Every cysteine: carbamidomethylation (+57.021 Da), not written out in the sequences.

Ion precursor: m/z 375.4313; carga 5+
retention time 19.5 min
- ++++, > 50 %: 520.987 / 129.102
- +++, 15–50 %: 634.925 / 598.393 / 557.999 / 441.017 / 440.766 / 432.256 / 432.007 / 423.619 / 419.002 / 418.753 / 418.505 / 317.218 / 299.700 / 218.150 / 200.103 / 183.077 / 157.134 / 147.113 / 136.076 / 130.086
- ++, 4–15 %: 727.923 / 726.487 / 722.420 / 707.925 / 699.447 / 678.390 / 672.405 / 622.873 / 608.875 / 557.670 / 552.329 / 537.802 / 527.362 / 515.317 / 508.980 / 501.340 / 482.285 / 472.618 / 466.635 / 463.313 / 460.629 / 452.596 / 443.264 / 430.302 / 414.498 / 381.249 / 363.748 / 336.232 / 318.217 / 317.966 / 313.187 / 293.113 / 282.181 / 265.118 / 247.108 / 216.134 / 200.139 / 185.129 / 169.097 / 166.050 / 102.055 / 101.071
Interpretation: LAQYESKKAKKPALVAK (prob. 0.99)
PTMs: none; Calculated monoisotopic mass: 1872.1197 Da; Precursor error: +0.2 ppm; Observed mass: 1872.120 Da; Residues the ladder does not order: L1-A2, S6-K7, A9-K10
Fragment matches: [(147.11, "y1+"), (218.15, "y2+"), (317.22, "y3+"), (430.30, "y4+"), (501.34, "y5+"), (598.39, "y6+"), (299.70, "y6++"), (726.49, "y7+"), (363.75, "y7++"), (463.31, "y9++"), (527.36, "y10++"), (634.93, "y12++"), (423.62, "y12+++"), (699.45, "y13++"), (466.64, "y13+++"), (520.99, "y14+++"), (185.13, "b2+"), (313.19, "b3+"), (722.42, "b13++"), (129.10, "y1-H2O+"), (130.09, "y1-NH3+"), (200.14, "y2-H2O+"), (678.39, "b12-NH3++"), (157.13, "a2+"), (169.10, "internal-PA"), (200.10, "internal-AQ"), (216.13, "internal-SK"), (265.12, "internal-YE-CO"), (282.18, "internal-PAL"), (293.11, "internal-YE"), (381.25, "internal-PALV"), (101.07, "immonium Q"), (102.06, "immonium E"), (136.08, "immonium Y")]

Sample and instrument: The origin of the sample is Homo sapiens. Sample details: strain: K562; material: cytoplasmic fraction; extract: total protein; method: nanoLC-MS/MS Q Exactive Plus, data-dependent; fraction: unfractionated. Proteins were cut into peptides with trypsin. Acquired with HCD fragmentation.